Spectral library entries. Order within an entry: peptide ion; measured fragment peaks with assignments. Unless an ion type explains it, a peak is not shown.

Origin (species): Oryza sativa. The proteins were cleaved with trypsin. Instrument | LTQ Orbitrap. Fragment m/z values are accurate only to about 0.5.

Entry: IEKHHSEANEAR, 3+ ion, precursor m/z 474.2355
246.3 43 y2
431.3 32 b7 2+
457.2 37 y8 2+
508.3 23 b4
526.0 100 y9 2+
560.4 25 y5
588.3 86 b10 2+
589.9 71 y10 2+
654.4 70 y11 2+
689.4 25 y6
776.5 64 y7
Assignment confidence: 99%

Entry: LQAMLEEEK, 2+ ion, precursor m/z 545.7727
225.1 5 b2-NH3
242.1 16 b2
295.1 14 b3-H2O
313.1 6 b3
405.3 3 y3
427.1 2 b4-NH3
444.0 2 b4
489.4 4 y8 2+
647.3 8 y5
686.1 2 b6
778.3 16 y6
849.3 100 y7
850.3 7 y7 M+1
960.2 2 y8-NH3
Assignment confidence: 99%

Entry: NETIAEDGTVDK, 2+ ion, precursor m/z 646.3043
226.1 11 b2-H2O
244.1 22 b2
262.1 5 y2
327.2 24 b3-H2O
345.1 12 b3
458.0 6 b4
511.1 7 b5-H2O
512.2 26 b5-NH3
513.2 5 b5-NH3 M+1
515.8 8 y10-H2O 2+
519.3 12 y5
634.3 11 y6
637.3 52 p-H2O 2+
763.3 27 y7
773.2 7 b7
834.3 100 y8
947.4 47 y9
1030.4 11 b10
1048.4 69 y10
Assignment confidence: 99%

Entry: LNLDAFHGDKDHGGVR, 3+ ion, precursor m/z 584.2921
228.2 13 b2
263.4 7 y5 2+
384.7 14 y7 2+
388.3 8 y4
471.0 19 y9 2+
508.9 33 y14 3+
525.4 15 y5
526.3 6 y5 M+1
539.5 19 y10 2+
546.9 26 y15 3+
612.9 13 y11 2+
639.3 6 y12-H2O 2+
648.6 56 y12 2+
682.5 6 b12 2+
697.1 12 y13-H2O 2+
706.1 100 y13 2+
753.4 10 y14-H2O 2+
762.4 63 y14 2+
811.5 12 b7
819.6 37 y15 2+
Assignment confidence: 99%